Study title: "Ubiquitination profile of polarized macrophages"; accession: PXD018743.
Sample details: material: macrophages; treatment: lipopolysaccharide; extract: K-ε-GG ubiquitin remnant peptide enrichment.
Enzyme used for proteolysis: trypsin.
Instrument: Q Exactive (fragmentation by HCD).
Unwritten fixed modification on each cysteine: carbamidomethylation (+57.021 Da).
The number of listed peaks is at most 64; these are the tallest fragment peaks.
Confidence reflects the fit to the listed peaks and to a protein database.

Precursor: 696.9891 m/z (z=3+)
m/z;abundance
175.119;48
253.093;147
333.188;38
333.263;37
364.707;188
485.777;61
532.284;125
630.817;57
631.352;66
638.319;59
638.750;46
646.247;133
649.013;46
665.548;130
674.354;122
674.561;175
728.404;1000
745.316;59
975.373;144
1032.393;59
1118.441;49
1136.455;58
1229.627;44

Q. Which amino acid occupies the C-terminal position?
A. It is arginine (R).

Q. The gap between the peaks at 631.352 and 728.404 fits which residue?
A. With a residue mass of 97.053, proline (P) matches the gap of 97.052.

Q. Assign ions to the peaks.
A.
ion	m/z
y1	175.119
y3	333.188
y5	532.284
y6	631.352
y7	728.404
y7++	364.707
y8++	485.777
y11	1229.627
b2	253.093
b5	646.247
b6	745.316
b8	975.373
b9	1032.393

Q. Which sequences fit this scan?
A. HDYTEVDDGSK(gg)PVQAGTR
Posterior probability: 99%

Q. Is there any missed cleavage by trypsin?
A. Zero missed sites.

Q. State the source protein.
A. Lysine-specific demethylase 7A (Kdm7a, Q3UWM4), residues 103 to 120.

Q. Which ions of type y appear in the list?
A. y1, y3, y5, y6, y7, y8 and y11.